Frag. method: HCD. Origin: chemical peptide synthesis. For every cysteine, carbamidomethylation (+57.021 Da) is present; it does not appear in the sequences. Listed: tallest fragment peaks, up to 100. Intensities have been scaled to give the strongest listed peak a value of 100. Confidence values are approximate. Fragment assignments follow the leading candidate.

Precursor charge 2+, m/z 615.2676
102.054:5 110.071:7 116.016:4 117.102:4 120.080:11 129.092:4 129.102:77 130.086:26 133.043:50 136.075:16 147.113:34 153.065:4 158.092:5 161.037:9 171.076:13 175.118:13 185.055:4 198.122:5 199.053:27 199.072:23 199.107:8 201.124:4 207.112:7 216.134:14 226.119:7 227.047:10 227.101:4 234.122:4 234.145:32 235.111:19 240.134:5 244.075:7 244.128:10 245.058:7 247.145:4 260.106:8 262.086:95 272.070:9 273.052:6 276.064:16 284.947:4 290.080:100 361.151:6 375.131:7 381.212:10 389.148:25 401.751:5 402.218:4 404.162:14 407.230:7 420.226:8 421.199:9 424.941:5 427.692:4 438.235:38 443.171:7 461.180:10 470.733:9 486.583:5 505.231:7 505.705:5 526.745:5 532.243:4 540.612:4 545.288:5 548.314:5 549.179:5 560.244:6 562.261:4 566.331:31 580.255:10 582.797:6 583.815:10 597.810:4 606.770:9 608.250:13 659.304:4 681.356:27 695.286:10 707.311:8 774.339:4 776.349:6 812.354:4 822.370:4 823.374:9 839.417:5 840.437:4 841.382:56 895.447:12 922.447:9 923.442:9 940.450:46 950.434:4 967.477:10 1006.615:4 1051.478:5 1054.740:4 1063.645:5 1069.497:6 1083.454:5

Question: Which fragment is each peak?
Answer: 102.054 = imm E | 120.080 = imm F | 129.102 = y1-H2O | 130.086 = y1-NH3 | 133.043 = a1 | 147.113 = y1 | 216.134 = y2-H2O | 234.145 = y2 | 244.128 = int DK | 260.106 = int VC | 262.086 = a2 | 272.070 = b2-H2O | 276.064 = int CD | 290.080 = b2 | 361.151 = a3 | 375.131 = int VCD | 381.212 = y3 | 389.148 = b3 | 404.162 = int CDK | 420.226 = y4-H2O | 421.199 = y7^2 | 438.235 = y4 | 461.180 = int CDKG | 470.733 = y8^2 | 526.745 = y9-NH3^2 | 548.314 = y5-H2O | 549.179 = b4 | 566.331 = y5 | 681.356 = y6 | 823.374 = y7-H2O | 841.382 = y7 | 922.447 = y8-H2O | 940.450 = y8 | 1051.478 = y9-H2O | 1069.497 = y9

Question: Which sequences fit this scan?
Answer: CEVCDKGFSK (secure)